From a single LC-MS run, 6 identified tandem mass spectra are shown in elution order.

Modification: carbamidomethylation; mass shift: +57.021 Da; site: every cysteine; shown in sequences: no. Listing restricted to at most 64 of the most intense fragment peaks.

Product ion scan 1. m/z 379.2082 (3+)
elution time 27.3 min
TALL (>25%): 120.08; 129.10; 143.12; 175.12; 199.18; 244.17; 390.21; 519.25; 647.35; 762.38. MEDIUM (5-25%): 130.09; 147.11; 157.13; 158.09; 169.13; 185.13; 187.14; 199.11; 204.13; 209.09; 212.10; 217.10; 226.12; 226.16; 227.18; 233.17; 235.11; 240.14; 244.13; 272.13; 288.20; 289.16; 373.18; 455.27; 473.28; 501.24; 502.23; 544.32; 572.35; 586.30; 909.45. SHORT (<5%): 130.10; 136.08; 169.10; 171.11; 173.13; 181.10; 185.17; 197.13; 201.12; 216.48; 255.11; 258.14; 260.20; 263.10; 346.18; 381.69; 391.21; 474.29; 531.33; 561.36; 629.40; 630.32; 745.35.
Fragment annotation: 120.08 imm. F, 158.09 y1-NH3, 175.12 y1, 199.18 a2, 227.18 b2, 235.11 internal-FD-CO, 240.14 internal-KE-H2O, 244.13 internal-DK, 258.14 internal-KE, 263.10 internal-FD, 272.13 y2-NH3, 289.16 y2, 373.18 y3-NH3, 381.69 y6(2+), 390.21 y3, 501.24 y4-H2O, 519.25 y4, 630.32 y5-NH3, 647.35 y5, 745.35 y6-NH3, 762.38 y6, 909.45 y7
ID: LIFDKETNR
Match confidence: high

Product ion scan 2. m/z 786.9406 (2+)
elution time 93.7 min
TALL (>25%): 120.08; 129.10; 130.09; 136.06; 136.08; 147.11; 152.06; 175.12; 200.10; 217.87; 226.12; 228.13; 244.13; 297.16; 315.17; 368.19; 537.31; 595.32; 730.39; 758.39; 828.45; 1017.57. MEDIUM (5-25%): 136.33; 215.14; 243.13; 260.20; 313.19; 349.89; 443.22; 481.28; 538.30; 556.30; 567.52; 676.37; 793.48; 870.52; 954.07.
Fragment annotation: 129.10 y1-H2O, 130.09 y1-NH3, 136.08 imm. Y, 147.11 y1, 200.10 internal-AQ, 226.12 b2-H2O, 228.13 internal-LN, 244.13 b2, 260.20 y2, 297.16 b3-H2O, 313.19 internal-AQL, 315.17 b3, 368.19 internal-PQAA, 443.22 b4, 481.28 internal-PQAAL, 537.31 y4, 538.30 b5-H2O, 595.32 internal-PQAALN, 1017.57 y9
ID: DKAQLPQAALNYIK
Match confidence: high

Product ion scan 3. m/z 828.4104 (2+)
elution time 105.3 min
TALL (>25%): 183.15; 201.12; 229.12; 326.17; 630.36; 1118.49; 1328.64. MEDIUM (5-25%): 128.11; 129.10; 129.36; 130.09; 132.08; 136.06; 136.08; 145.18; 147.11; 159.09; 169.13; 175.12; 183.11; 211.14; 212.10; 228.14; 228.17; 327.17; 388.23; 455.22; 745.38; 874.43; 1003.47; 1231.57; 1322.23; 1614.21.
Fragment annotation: 175.12 y1, 183.15 internal-PL-CO, 201.12 a2, 211.14 internal-PL, 229.12 b2, 326.17 internal-EVP, 388.23 y3, 455.22 internal-PLDE, 630.36 y5, 745.38 y6, 874.43 y7, 1003.47 y8, 1118.49 y9, 1231.57 y10, 1328.64 y11
ID: VEVPLDEEDLENVR
Match confidence: high

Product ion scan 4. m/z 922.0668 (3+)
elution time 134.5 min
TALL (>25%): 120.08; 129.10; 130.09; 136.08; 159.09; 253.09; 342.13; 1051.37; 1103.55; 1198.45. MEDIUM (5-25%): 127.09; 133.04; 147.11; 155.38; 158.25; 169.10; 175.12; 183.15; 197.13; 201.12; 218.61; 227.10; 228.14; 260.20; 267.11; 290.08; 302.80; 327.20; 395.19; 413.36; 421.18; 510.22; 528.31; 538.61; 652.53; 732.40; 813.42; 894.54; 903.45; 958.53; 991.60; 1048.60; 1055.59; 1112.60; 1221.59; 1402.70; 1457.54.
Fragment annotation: 120.08 imm. F, 129.10 y1-H2O, 130.09 y1-NH3, 133.04 imm. C(cam), 136.08 imm. Y, 147.11 y1, 169.10 internal-PA, 197.13 internal-PV, 227.10 internal-PE, 253.09 b2, 260.20 y2, 290.08 internal-CE, 342.13 internal-PED, 395.19 internal-PAPE, 421.18 b4, 510.22 internal-PAPED, 528.31 y10(2+), 894.54 y9-CH4SO, 958.53 y9, 1051.37 b9, 1055.59 y10, 1112.60 y11, 1198.45 b10
ID: DHPAPEDCEFYMCGPPVM[+15.9949]NAAVIK
Match confidence: fairly high

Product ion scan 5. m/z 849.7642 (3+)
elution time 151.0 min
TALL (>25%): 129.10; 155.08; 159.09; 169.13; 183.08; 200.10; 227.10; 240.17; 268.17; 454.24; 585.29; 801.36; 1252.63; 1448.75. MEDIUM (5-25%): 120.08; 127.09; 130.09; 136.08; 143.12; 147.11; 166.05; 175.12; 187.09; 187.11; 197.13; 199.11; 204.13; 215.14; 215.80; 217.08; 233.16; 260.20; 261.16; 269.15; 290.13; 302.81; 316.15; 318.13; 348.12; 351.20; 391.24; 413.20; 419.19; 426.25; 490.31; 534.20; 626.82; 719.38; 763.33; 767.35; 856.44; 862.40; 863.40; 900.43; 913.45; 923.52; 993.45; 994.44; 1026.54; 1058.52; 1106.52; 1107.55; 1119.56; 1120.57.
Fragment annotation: 129.10 y1-H2O, 130.09 y1-NH3, 147.11 y1, 159.09 imm. W, 183.08 b2-NH3, 200.10 b2, 260.20 y2, 268.17 internal-PGI, 316.15 internal-TDV, 348.12 internal-MTD, 391.24 y3, 413.20 internal-TDVP, 454.24 internal-PGIW, 490.31 y4, 534.20 internal-WMTD, 585.29 internal-PGIWM, 626.82 y11(2+), 719.38 y6, 767.35 b7-NH3, 856.44 y7, 913.45 y8, 1026.54 y9, 1252.63 y11, 1448.75 y13
ID: AQPGIWMTDVPVPELGHNDVMIK
Match confidence: high

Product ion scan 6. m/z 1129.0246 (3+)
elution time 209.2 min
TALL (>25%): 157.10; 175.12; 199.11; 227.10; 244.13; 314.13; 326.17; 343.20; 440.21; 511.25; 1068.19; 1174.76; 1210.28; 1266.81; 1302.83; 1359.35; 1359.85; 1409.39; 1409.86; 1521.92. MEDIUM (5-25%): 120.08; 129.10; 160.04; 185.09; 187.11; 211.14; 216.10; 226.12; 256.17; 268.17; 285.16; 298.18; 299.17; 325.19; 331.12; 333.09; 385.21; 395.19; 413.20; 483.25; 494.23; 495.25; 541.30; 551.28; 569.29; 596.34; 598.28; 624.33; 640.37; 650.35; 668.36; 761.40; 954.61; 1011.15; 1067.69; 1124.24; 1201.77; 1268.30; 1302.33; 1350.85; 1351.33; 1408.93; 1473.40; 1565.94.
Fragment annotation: 129.10 a2, 157.10 b2, 175.12 y1, 226.12 internal-GVS-H2O, 244.13 internal-GVS, 256.17 b3, 285.16 internal-VNA, 299.17 internal-NAL, 314.13 internal-SPE, 325.19 b4-H2O, 326.17 internal-PEV, 343.20 b4, 413.20 internal-VSPE, 440.21 internal-PEVN, 511.25 internal-PEVNA, 541.30 a6, 551.28 b6-H2O, 569.29 b6, 640.37 a7, 650.35 b7-H2O, 668.36 b7, 954.61 y17(2+), 1011.15 y18(2+), 1067.69 y19(2+), 1068.19 y19(2+) isotope, 1124.24 y20(2+), 1174.76 y21(2+), 1201.77 y22-NH3(2+), 1210.28 y22(2+), 1266.81 y23(2+), 1302.33 y24(2+), 1302.83 y24(2+) isotope, 1350.85 y25-NH3(2+), 1359.35 y25(2+), 1359.85 y25(2+) isotope, 1473.40 y27(2+), 1521.92 y28(2+)
ID: VGVSPEVNALATILLGLSLVLVLISQLILRDR
Match confidence: fairly high

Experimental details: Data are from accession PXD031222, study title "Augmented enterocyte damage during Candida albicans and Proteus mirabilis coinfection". Species in the dataset: Candida albicans and Proteus mirabilis HI4320. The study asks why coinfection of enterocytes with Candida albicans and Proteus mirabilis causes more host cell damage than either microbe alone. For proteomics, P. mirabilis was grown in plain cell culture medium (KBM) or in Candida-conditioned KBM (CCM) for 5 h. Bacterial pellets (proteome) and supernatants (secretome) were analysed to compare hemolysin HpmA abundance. Experimental condition: strain: HI4320; medium: KBM cell culture medium; treatment: none (unconditioned medium); time: 5 h. Enzyme: trypsin. Measurements were performed with Q Exactive HF as the instrument.